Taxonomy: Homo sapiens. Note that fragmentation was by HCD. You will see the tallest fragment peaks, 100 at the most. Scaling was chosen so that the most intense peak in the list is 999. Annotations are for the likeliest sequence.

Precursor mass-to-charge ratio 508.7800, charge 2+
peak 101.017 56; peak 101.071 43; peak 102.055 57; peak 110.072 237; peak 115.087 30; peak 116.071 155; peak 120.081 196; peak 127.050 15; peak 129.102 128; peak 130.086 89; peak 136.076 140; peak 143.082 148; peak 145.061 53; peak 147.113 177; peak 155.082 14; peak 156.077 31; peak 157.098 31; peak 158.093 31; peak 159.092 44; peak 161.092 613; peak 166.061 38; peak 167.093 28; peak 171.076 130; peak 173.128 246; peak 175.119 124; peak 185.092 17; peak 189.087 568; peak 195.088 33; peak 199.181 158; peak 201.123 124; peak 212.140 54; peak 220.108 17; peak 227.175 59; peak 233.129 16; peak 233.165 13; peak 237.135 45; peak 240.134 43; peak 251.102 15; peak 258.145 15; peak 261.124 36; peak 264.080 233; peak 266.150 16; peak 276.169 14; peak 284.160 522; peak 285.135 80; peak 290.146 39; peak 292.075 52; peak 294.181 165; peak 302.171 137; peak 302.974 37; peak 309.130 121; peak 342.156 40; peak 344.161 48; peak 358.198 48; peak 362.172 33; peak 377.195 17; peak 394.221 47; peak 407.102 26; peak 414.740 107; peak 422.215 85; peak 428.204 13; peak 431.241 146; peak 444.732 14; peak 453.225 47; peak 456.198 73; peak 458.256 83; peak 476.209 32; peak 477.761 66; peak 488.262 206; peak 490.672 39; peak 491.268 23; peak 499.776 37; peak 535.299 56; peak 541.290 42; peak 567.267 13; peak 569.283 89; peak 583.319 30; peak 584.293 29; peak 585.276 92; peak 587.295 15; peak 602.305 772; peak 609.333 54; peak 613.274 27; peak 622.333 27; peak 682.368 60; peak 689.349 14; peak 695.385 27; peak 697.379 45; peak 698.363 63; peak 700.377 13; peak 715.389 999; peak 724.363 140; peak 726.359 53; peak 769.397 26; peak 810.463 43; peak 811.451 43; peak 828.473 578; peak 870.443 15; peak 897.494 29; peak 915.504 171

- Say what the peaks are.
  147.113 → y1
294.181 → y2
431.241 → y3
488.262 → y4
602.305 → y5
715.389 → y6
358.198 → y6++
828.473 → y7
414.740 → y7++
915.504 → y8
458.256 → y8++
189.087 → b2
302.171 → b3
870.443 → b8
129.102 → y1-H2O
130.086 → y1-NH3
276.169 → y2-H2O
585.276 → y5-NH3
698.363 → y6-NH3
811.451 → y7-NH3
897.494 → y8-H2O
171.076 → b2-H2O
284.160 → b3-H2O
161.092 → a2
499.776 → precursor-H2O++
167.093 → internal GH-CO
173.128 → internal SL-CO
195.088 → internal GH
199.181 → internal LL-CO
201.123 → internal SL
227.175 → internal LL
285.135 → internal HF
309.130 → internal NGH
342.156 → internal GHF
422.215 → internal LNGH
456.198 → internal NGHF
110.072 → immonium H
120.081 → immonium F

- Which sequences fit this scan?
  * TSLLNGHFK, 99%